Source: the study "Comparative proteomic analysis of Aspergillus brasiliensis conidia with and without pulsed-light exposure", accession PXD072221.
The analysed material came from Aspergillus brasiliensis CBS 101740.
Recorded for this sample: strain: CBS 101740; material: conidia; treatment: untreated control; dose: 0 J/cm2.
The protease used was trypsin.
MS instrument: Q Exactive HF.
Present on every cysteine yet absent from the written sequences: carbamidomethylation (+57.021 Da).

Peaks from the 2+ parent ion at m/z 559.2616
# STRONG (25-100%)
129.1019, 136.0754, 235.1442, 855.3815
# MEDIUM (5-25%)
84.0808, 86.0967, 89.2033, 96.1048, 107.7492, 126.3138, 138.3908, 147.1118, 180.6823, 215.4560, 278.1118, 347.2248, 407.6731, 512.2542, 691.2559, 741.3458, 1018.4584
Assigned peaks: 147.1118 [y1] | 741.3458 [y6] | 855.3815 [y7] | 1018.4584 [y8] | 129.1019 [y1-H2O] | 235.1442 [a2] | 278.1118 [internal YN] | 84.0808 [K-NH3 immonium] | 136.0754 [Y immonium]
Match: VYNYNTSEK
Assignment confidence: near certain
Next best: none
Elemental formula: C49H72N12O18; Matched intensity: 71%; Cleavages seen: 4 of 8; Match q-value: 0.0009; Protein's organism: Aspergillus brasiliensis; Observed mass: 1116.509 Da